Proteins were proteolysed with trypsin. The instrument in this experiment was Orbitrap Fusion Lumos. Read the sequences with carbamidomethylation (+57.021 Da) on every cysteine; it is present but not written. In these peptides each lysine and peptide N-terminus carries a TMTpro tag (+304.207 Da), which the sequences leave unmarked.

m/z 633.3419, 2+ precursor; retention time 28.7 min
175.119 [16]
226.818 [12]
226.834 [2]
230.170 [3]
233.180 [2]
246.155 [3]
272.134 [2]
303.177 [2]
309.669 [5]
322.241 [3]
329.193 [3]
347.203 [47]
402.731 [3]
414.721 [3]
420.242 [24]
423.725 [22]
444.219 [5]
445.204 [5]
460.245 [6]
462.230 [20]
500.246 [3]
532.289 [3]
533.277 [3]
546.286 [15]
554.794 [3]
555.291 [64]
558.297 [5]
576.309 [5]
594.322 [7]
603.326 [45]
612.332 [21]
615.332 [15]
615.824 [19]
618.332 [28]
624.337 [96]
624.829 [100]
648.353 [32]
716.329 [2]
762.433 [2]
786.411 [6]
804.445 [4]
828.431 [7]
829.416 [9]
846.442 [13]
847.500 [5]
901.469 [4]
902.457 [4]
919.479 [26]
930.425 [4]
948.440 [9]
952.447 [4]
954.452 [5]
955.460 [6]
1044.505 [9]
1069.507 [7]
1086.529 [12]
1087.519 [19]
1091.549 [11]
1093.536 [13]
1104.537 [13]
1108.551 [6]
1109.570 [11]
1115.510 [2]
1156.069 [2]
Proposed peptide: DLDRDTAR
P(correct): 0.99
Mods: only the fixed ones
Elemental formula: C45[13C]7H89N15[15N]2O19
Precursor mass error: -0.3 ppm
Explained intensity: 58%
Bonds covered: 6 of 7
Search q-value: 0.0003
Order not fixed by the main ion series: L2-D3
Identified fragments:
mz,ion
175.12,y1
246.16,y2
347.20,y3
462.23,y4
618.33,y5
309.67,y5^2
846.44,y7
423.73,y7^2
420.24,b1
648.35,b3
402.73,b4^2
919.48,b5
460.25,b5^2
546.29,b7^2
329.19,y3-H2O
444.22,y4-H2O
445.20,y4-NH3
716.33,y6-NH3
828.43,y7-H2O
829.42,y7-NH3
414.72,y7-H2O^2
901.47,b5-H2O
902.46,b5-NH3
624.34,prec-H2O^2
624.83,prec-NH3^2
272.13,internal DR
500.25,internal LDRD